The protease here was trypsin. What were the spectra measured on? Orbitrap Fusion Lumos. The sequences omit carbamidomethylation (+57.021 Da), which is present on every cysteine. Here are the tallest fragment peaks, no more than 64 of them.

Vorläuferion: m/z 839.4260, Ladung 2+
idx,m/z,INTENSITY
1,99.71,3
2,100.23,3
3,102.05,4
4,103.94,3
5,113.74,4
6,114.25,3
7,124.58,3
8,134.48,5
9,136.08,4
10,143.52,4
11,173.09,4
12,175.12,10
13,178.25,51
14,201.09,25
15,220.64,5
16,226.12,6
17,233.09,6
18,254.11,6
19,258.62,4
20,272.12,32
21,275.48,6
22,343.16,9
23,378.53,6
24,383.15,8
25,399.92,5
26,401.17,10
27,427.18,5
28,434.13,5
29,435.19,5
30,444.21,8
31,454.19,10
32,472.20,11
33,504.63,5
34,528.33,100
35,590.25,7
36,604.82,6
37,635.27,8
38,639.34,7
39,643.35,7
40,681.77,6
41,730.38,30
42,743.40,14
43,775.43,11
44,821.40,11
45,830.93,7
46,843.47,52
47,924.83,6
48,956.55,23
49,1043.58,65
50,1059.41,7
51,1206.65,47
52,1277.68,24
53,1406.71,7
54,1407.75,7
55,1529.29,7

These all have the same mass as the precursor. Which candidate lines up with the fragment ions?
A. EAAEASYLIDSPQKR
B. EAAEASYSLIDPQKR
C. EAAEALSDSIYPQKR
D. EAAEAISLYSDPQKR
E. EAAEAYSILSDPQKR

E, i.e. EAAEAYSILSDPQKR.

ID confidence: very strong
Peak labels: 102.05 = a1, 136.08 = imm(Y), 173.09 = a2, 175.12 = y1, 201.09 = b2, 226.12 = internal-PQ, 254.11 = b3-H2O, 272.12 = b3, 343.16 = internal-AAEA, 383.15 = b4-H2O, 401.17 = b4, 435.19 = internal-AEAY, 444.21 = a5, 454.19 = b5-H2O, 472.20 = b5, 528.33 = y4, 635.27 = b6, 639.34 = y11++, 643.35 = y5, 730.38 = y6, 843.47 = y7, 956.55 = y8, 1043.58 = y9, 1206.65 = y10, 1277.68 = y11, 1406.71 = y12